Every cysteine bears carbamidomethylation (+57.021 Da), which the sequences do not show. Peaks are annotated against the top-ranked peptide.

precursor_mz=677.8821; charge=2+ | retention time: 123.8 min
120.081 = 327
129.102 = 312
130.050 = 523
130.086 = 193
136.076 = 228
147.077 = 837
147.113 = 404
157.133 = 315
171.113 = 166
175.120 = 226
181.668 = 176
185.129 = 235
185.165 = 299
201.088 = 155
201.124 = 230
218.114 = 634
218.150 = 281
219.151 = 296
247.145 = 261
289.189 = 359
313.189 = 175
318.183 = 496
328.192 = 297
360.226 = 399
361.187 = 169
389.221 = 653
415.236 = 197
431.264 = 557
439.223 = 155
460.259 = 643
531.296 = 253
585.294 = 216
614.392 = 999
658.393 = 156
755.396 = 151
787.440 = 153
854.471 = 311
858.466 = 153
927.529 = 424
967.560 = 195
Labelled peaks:
y1+	147.077
y2+	218.114
b3+	328.192
b9+	854.471
b10+	967.560
y1-NH3+	130.050
y2-NH3+	201.088
a2+	185.165
Peptide: LVDIGEAVGIVAAQ
Probability: 0.85
Monoisotopic mass: 1353.7504 Da
Error: -0.5 ppm
Intensity explained: 25%
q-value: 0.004
From protein: DNA-directed RNA polymerase subunit beta' (rpoC, P9WGY7)
Organism: Mycobacterium tuberculosis
Measured neutral mass: 1353.750 Da
Peptide ends: one end was not made by the enzyme

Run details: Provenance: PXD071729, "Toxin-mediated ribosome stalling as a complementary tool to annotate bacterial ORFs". Species sampled: Mycobacterium tuberculosis H37Rv. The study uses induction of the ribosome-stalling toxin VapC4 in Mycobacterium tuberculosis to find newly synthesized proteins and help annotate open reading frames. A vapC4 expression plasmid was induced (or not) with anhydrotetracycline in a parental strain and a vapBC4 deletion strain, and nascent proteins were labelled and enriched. Digestion enzyme: trypsin. The experiment used Orbitrap Eclipse as its mass spectrometer.